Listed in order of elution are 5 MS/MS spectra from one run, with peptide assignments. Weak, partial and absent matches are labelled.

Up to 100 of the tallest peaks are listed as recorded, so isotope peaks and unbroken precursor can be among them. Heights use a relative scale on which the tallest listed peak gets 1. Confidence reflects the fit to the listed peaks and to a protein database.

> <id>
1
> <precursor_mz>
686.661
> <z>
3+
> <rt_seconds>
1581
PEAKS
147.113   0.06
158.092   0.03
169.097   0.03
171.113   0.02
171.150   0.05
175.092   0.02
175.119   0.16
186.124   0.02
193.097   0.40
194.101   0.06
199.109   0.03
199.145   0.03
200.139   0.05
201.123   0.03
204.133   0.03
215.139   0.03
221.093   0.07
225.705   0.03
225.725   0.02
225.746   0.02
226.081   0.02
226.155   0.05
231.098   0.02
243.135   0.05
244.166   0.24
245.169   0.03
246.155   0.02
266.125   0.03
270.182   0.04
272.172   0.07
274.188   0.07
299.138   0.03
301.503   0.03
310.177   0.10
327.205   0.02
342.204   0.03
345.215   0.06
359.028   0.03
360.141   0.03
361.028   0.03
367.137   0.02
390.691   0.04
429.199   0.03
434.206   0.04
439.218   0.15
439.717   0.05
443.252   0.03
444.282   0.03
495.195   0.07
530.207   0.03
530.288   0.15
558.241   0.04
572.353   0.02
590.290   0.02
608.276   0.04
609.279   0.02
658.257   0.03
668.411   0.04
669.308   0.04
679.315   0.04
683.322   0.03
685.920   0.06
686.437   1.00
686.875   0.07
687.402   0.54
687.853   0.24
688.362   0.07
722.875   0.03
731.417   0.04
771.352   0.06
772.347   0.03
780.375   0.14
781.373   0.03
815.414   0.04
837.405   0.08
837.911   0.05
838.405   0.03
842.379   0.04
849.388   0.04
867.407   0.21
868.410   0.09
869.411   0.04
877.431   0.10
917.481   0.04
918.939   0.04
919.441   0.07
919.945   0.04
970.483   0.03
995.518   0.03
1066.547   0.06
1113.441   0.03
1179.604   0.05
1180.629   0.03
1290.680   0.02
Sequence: GYYGGDHQIAKPTTEEYK selected as M+1
Est. probability: 99%
Peak annotations: a2 (193.097), y7 (867.407), y3 (439.218), y13(2+) (780.375), y2 (310.177), y7+i (868.410), y15(2+) (837.405), b2 (221.093), y16(2+)+i (919.441), y1 (147.113), y9 (1066.547), a2+i (194.101), y10 (1179.604), y15(2+)+i (837.911), y16(2+)+2i (919.945), int(PTTEE) (558.241), y5 (669.308), y16(2+) (918.939), y7-H2O (849.388), y7+2i (869.411), y7(2+) (434.206), y8 (995.518), y15(2+)+2i (838.405), int(PTTE) (429.199), y12(2+) (722.875), int(TEE) (360.141), y11-NH3 (1290.680), int(GGDH) (367.137)

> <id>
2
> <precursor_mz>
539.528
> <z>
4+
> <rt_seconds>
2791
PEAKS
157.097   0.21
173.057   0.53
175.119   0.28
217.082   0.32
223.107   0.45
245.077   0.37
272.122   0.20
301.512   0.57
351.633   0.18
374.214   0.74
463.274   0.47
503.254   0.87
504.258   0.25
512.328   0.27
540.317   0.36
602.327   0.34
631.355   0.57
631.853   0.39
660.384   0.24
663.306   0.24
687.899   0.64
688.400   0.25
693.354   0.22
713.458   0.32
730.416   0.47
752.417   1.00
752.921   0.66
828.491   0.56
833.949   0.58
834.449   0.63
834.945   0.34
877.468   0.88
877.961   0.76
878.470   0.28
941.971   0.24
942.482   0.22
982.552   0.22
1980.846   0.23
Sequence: VGDESYEIFRLDKVEGAAR selected as M+1
Est. probability: 99%
Peak annotations: y13(2+) (752.417), y15(2+) (877.468), y5 (503.254), y4 (374.214), y13(2+)+i (752.921), y12(2+) (687.899), y14(2+)+i (834.449), y14(2+) (833.949), y11(2+) (631.355), int(GD) (173.057), y7 (730.416), y11(2+)+i (631.853), int(DE) (245.077), y14(2+)+2i (834.945), y6 (602.327), int(ES) (217.082), y1 (175.119), y5+i (504.258), y12(2+)+i (688.400), b2 (157.097), b3 (272.122)

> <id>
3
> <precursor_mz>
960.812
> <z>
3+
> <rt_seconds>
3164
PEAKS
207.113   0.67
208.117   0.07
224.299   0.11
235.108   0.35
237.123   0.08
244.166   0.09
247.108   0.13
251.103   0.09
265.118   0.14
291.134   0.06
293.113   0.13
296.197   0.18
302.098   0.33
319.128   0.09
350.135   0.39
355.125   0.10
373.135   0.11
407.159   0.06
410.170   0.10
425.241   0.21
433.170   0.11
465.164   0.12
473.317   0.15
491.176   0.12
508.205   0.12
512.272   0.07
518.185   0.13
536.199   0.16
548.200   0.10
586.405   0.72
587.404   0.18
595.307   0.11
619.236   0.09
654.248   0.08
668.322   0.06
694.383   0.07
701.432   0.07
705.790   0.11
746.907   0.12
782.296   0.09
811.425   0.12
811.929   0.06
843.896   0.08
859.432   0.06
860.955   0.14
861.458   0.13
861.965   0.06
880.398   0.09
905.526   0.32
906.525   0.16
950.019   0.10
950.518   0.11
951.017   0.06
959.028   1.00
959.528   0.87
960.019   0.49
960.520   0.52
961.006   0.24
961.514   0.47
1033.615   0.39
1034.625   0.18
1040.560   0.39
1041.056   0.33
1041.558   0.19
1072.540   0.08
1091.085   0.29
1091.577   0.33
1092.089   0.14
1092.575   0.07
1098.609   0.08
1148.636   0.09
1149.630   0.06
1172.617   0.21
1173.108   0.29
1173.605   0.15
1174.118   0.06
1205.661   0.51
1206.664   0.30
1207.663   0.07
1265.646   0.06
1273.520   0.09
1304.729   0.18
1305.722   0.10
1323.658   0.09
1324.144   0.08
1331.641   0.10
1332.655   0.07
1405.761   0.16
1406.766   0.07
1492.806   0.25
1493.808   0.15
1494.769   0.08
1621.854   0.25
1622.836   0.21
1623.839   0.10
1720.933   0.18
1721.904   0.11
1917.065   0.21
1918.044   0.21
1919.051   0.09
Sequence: YADGEYTYPVVESTVGDKGFDIGKLR selected as M+1
Est. probability: 99%
Peak annotations: y18(2+) (959.028), y18(2+)+i (959.528), y5 (586.405), a2 (207.113), y11 (1205.661), y9 (1033.615), y19(2+) (1040.560), b3 (350.135), b2 (235.108), y19(2+)+i (1041.056), int(DGE) (302.098), y8 (905.526), y11+i (1206.664), y20(2+) (1091.085), y15 (1621.854), y14 (1492.806), y21(2+) (1172.617), int(PVVE) (425.241), y18 (1917.065), y19(2+)+2i (1041.558), y12 (1304.729), y9+i (1034.625), int(PVV) (296.197), y5+i (587.404), y16 (1720.933), b5 (536.199), y8+i (906.525), y13 (1405.761), y14+i (1493.808), y4 (473.317), int(YT) (265.118), y16(2+) (860.955), y16(2+)+i (861.458), int(EY) (293.113), int(YT-H2O) (247.108), b5-H2O (518.185), y14(2+) (746.907), a5 (508.205), int(DGEY) (465.164), y15(2+) (811.425), int(ADGE) (373.135), y18-H2O(2+)+i (950.518), y12+i (1305.722), y18-H2O(2+) (950.019), b7-H2O (782.296), y10 (1148.636), int(YT-CO) (237.123), y11+2i (1207.663), y13-H2O(2+) (694.383), int(PVVES) (512.272), y6 (701.432), a2+i (208.117), y13+i (1406.766), y15(2+)+i (811.929), y16(2+)+2i (861.965), y23(2+) (1265.646), b4 (407.159), y10+i (1149.630), y18-H2O(2+)+2i (951.017)

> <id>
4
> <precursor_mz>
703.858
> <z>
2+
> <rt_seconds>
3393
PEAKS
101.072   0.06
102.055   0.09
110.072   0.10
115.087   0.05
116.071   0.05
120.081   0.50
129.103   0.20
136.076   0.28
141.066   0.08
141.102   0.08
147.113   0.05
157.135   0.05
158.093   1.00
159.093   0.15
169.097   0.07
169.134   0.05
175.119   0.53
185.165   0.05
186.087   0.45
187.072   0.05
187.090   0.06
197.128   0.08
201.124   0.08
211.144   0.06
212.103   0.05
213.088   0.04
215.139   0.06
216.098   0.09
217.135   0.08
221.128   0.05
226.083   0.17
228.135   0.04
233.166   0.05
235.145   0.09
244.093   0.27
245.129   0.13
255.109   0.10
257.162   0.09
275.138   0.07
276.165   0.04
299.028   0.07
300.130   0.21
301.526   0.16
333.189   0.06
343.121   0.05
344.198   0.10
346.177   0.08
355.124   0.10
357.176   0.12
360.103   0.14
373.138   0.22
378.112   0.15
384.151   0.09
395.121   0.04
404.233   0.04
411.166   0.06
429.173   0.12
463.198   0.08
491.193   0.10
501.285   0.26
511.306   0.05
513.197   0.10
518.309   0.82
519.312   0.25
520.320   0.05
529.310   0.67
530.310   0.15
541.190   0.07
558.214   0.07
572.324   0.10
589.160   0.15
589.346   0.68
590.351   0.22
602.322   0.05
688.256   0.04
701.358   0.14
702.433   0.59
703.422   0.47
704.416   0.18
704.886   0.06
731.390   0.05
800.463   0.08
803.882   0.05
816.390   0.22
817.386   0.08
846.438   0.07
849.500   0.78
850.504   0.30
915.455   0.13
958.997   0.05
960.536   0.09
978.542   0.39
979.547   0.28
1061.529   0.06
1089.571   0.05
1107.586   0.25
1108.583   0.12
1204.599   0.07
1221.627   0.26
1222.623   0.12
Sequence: [Carbamidomethyl]-GANEEFLAPFVR
Est. probability: 65%
Peak annotations: a2 (158.093), y4 (518.309), y7 (849.500), y5 (589.346), y1 (175.119), immonium F (120.081), b2 (186.087), y8 (978.542), y7+i (850.504), y8+i (979.547), int(NE) (244.093), y10 (1221.627), y4-NH3 (501.285), y9 (1107.586), y4+i (519.312), y5+i (590.351), int(NEE) (373.138), b3 (300.130), int(NE-H2O) (226.083), int(PF) (245.129), y10+i (1222.623), b4 (429.173), y9+i (1108.583), int(NEE-H2O) (355.124), int(PFV) (344.198), y5-NH3 (572.324), int(NE-CO) (216.098), y8-H2O (960.536), immonium E (102.055), y2-NH3 (257.162), int(PF-CO) (217.135), int(AP-CO) (141.102), b5-NH3 (541.190), b5 (558.214), y10-NH3 (1204.599), int(AP) (169.097), b4-H2O (411.166), b2+i (187.090), y4+2i (520.320), y9-H2O (1089.571), y3-NH3 (404.233), b6-NH3 (688.256)

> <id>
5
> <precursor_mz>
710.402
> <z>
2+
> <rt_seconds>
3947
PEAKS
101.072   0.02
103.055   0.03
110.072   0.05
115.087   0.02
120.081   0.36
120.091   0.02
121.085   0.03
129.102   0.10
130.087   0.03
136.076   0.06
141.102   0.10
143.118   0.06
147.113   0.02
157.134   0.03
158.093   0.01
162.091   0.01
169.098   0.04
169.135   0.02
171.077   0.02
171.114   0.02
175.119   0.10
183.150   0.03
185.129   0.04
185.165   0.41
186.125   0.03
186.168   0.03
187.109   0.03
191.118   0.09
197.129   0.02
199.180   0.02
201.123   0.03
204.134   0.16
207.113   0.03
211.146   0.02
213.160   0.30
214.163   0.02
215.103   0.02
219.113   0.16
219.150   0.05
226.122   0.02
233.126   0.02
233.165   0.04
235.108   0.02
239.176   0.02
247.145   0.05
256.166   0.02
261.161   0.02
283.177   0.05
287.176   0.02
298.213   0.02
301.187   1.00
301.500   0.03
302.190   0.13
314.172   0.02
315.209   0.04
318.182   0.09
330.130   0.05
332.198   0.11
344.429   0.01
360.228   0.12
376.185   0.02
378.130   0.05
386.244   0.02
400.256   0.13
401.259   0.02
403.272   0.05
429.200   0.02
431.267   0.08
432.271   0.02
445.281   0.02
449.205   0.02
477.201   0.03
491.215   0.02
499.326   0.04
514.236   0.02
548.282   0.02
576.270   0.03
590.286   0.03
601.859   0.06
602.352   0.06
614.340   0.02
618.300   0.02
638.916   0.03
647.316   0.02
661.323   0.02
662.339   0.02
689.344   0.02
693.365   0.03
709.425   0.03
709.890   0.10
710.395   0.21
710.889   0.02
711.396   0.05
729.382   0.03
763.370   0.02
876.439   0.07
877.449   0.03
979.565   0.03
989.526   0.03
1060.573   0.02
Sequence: no peptide assigned

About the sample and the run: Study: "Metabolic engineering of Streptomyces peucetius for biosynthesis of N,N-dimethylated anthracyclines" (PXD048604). The sample was prepared from Streptomyces peucetius subsp. caesius. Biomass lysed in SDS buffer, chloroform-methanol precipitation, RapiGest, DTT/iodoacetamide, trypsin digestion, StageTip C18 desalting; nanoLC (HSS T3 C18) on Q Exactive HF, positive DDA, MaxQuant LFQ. The sample was digested using trypsin. The mass spectrometer used was Q Exactive HF, with HCD as the fragmentation method.